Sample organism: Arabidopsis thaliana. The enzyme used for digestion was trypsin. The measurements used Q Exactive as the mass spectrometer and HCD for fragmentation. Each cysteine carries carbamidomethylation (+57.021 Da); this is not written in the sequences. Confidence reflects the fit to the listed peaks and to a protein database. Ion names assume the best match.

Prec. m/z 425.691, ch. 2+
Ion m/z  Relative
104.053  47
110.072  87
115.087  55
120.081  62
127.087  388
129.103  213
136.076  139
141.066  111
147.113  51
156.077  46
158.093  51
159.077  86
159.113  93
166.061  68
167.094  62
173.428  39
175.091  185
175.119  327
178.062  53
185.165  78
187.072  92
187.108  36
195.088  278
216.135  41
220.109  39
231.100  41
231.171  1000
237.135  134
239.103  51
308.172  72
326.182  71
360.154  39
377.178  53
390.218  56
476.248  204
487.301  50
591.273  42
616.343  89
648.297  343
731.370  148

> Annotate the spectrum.
imm M = 104.053, y1-NH3 = 158.093, a2 = 175.091, y1 = 175.119, y3-NH3 = 360.154, y3 = 377.178, y4 = 476.248, y5 = 591.273, y6 = 648.297

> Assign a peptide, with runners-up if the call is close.
AMGDVSDR, probability 99%

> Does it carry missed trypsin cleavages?
There are none.

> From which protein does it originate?
DNA damage-binding protein 1a (DDB1A, Q9M0V3), residues 103 to 110 (shared; other genes: 5).

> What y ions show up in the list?
y1, y3, y4, y5 and y6.

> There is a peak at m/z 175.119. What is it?
m/z 175.119: y1, the last residue (R), charge 1+.